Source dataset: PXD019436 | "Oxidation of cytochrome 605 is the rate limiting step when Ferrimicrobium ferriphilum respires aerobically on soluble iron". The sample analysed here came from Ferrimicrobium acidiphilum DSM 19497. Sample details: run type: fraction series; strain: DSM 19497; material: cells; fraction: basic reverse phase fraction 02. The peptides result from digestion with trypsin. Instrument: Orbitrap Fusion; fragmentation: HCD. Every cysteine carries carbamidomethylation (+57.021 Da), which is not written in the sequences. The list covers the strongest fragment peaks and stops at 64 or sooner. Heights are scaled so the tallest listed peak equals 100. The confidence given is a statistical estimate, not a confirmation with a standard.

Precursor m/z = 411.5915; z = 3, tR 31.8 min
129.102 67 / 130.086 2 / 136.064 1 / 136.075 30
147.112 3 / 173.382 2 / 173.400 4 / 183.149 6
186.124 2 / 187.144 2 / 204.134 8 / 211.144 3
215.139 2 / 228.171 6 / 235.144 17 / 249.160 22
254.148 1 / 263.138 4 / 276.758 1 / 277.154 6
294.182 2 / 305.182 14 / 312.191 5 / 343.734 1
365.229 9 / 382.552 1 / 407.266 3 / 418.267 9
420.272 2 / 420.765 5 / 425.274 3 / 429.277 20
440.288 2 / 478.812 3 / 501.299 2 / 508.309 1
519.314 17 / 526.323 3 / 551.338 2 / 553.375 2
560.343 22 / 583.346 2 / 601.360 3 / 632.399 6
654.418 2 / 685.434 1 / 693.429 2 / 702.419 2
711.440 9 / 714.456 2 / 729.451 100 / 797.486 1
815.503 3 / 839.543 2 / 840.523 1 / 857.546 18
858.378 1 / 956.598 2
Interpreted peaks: 129.10 (y1-H2O) | 130.09 (y1-NH3) | 136.08 (immonium Y) | 147.11 (y1) | 183.15 (int(PI-CO)) | 186.12 (y2-H2O) | 187.14 (int(IT-CO)) | 204.13 (y2) | 211.14 (int(PI)) | 215.14 (int(IT)) | 228.17 (int(VK)) | 235.14 (int(YV-CO)) | 249.16 (a2) | 263.14 (int(YV)) | 277.15 (b2) | 294.18 (int(PIT-H2O)) | 305.18 (y3) | 312.19 (int(PIT)) | 365.23 (y7(2+)) | 418.27 (y4) | 420.27 (y8-H2O(2+)) | 420.77 (y8-NH3(2+)) | 425.27 (int(PITL)) | 429.28 (y8(2+)) | 440.29 (int(KPIT)) | 478.81 (y9(2+)) | 501.30 (y5-H2O) | 519.31 (y5) | 526.32 (int(PITLT)) | 551.34 (y10-H2O(2+)) | 560.34 (y10(2+)) | 583.35 (int(PITLTG)) | 632.40 (y6) | 711.44 (y7-H2O) | 714.46 (b6) | 729.45 (y7) | 797.49 (b7-H2O) | 815.50 (b7) | 840.52 (y8-NH3) | 857.55 (y8)
Match: IYVKPITLTGK
How sure: 0.99
Competing matches: -
Modifications: none | Calculated monoisotopic mass: 1231.7540 Da | Error: -1.1 ppm | Matched intensity: 93% | Bond coverage: 10 of 10 | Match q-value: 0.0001 | Species: Ferrimicrobium acidiphilum | Residues the ladder does not order: none